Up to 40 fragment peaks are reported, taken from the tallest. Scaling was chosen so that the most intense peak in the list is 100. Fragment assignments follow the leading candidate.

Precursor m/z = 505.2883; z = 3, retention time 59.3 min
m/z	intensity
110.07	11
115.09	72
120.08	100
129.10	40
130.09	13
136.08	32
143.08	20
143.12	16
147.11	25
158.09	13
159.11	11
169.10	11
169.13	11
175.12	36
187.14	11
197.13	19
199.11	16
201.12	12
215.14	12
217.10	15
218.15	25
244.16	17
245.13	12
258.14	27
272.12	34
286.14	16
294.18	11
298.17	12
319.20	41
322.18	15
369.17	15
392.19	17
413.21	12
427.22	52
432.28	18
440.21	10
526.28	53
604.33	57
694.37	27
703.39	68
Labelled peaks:
| m/z | ion |
|---|---|
| 147.11 | y1 |
| 218.15 | y2 |
| 319.20 | y3 |
| 432.28 | y4 |
| 604.33 | y5 |
| 703.39 | y6 |
| 197.13 | b2 |
| 298.17 | b3 |
| 526.28 | b5 |
| 129.10 | y1-H2O |
| 130.09 | y1-NH3 |
| 201.12 | y2-NH3 |
| 694.37 | b7-H2O |
| 169.13 | a2 |
| 427.22 | internal PTID |
Peptide: VPTIDVSVVD[Carbamidomethyl]LTAK
How sure: 90%
Mods: carbamidomethylation on D10 | Chemical formula: C67H116N16O23 | Calculated mass: 1512.8399 Da | Explained intensity: 46% | Bonds covered: 9 of 13 | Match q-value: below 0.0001 | Taxon: Phaeodactylum tricornutum | Neutral mass: 1512.843 Da | Residues whose order the peaks leave open: V1-P2, I4-D5, V6-V8

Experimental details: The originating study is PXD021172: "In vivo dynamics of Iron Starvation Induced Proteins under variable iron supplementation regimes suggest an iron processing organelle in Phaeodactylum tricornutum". The sample was sourced from Phaeodactylum tricornutum. Sample details: material: cells. Proteins were proteolysed with trypsin. Instrument: Q Exactive Plus.